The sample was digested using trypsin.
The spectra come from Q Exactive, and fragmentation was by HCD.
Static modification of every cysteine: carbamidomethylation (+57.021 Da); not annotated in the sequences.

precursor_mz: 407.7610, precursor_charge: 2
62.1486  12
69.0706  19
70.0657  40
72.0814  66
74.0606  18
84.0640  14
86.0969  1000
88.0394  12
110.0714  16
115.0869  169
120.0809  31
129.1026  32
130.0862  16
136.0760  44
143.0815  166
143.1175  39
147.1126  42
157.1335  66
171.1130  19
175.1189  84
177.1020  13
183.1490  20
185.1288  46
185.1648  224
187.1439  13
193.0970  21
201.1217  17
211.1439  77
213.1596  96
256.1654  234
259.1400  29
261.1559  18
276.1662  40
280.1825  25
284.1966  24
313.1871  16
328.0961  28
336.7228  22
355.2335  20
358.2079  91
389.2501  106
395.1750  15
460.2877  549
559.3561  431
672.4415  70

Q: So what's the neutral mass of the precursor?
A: It is 813.507 Da, since (m/z − 1.00728) × 2 gives that value.

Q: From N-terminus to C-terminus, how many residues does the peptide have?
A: It has 8 residues.

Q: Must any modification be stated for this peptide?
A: No, nothing to report.

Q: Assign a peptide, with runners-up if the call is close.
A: AAIVALTR - firm

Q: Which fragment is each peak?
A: Imm-V = 72.08; Imm-T = 74.06; Imm-L/I = 86.10; a2 = 115.09; b2 = 143.08; internal-VA-CO = 143.12; internal-AI-CO = 157.13; internal-VA = 171.11; y1 = 175.12; internal-AI = 185.13; internal-IV-CO = 185.16; internal-IV = 213.16; b3 = 256.17; y2-NH3 = 259.14; y2 = 276.17; y5^2 = 280.18; internal-AIV = 284.20; y6^2 = 336.72; b4 = 355.23; y3 = 389.25; y4 = 460.29; y5 = 559.36; y6 = 672.44

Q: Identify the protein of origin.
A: Alcohol dehydrogenase (PSYICH_LOCUS8576, A0A9P0CYU8), residues 160 to 167.